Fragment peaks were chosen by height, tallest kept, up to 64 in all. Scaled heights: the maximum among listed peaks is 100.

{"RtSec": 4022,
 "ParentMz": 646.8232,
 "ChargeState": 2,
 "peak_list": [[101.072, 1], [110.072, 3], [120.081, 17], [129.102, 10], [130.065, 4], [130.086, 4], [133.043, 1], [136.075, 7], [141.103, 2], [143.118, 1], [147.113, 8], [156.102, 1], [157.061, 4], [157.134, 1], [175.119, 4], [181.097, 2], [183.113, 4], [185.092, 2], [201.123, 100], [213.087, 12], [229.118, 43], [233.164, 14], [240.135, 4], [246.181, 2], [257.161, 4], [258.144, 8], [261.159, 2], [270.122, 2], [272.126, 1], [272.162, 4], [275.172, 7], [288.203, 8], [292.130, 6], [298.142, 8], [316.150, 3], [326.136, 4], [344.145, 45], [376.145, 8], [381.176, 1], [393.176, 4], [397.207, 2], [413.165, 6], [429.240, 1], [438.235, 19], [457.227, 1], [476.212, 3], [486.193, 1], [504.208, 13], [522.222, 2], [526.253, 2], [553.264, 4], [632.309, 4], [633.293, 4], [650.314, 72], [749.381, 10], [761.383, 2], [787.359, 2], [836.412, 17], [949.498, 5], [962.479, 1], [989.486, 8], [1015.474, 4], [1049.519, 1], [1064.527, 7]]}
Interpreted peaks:
| m/z | ion |
|---|---|
| 101.07 | Imm-Q |
| 129.10 | y1-H2O |
| 130.09 | y1-NH3 |
| 136.08 | Imm-Y |
| 147.11 | y1 |
| 185.09 | internal PD-CO |
| 201.12 | a2 |
| 213.09 | internal PD |
| 229.12 | b2 |
| 257.16 | y2-H2O |
| 258.14 | y2-NH3 |
| 275.17 | y2 |
| 292.13 | internal YQ |
| 316.15 | a3 |
| 326.14 | b3-H2O |
| 344.15 | b3 |
| 438.24 | y3 |
| 457.23 | b4 |
| 504.21 | internal PDYQ |
| 526.25 | b5-H2O |
| 553.26 | y4 |
| 632.31 | y5-H2O |
| 633.29 | y5-NH3 |
| 650.31 | y5 |
| 749.38 | y6 |
| 836.41 | y7 |
| 949.50 | y8 |
| 1064.53 | y9 |
Sequences that fit:
1) DLDLSVPDYQK (confidence 0.99)
Modifications: none; Calculated monoisotopic mass: 1291.6296 Da; Explained intensity: 75%; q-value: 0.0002; Taxon: Dreissena polymorpha; Stretches of unproven order: D1-L2

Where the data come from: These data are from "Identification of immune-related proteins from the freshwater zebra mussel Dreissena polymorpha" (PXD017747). Derived from Dreissena polymorpha. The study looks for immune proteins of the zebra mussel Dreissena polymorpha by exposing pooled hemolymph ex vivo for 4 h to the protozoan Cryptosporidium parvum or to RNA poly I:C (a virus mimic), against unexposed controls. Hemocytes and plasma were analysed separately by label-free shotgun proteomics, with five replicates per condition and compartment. Peptides were generated by digestion with trypsin. Mass spectrometer: Q Exactive HF.